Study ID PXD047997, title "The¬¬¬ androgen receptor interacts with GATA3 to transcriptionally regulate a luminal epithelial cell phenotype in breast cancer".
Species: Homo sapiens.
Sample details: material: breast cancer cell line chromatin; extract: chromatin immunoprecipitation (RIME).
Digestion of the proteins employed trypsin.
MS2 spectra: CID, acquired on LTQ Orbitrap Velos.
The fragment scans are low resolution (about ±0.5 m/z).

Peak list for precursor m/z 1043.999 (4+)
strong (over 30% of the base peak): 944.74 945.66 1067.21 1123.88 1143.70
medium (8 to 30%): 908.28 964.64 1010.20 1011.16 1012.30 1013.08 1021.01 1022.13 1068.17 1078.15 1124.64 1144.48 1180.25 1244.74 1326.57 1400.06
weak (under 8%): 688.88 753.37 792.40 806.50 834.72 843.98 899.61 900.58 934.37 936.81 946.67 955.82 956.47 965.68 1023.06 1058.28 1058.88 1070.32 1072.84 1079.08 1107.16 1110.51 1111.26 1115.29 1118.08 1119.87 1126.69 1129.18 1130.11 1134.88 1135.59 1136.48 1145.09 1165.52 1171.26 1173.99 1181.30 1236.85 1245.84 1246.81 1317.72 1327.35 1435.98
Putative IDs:
1. ADN(deam)NFNKEQQNAFYEILNMPNLNEEQRN(deam)GFIQSLK	15%
2. ADNN(deam)FNKEQQNAFYEILNMPNLNEEQRN(deam)GFIQSLK	15%
3. ADNNFN(deam)KEQQNAFYEILNMPNLNEEQRN(deam)GFIQSLK	15%
4. ADNNFNKEQQN(deam)AFYEILNMPNLNEEQRN(deam)GFIQSLK	5%
5. something unlisted	50%
Labelled peaks (best match): 792.40 y(7), 908.28 b(15)²⁺, 934.37 b(8), 944.74 y(16)²⁺, 964.64 b(16)²⁺, 1010.20 y(17)²⁺, 1021.01 b(17)²⁺, 1067.21 y(18)²⁺, 1078.15 b(18)²⁺, 1123.88 y(19)²⁺ or y(28)³⁺, 1143.70 b(19)²⁺, 1180.25 y(20)²⁺, 1244.74 y(21)²⁺, 1326.57 y(22)²⁺, 1400.06 y(23)²⁺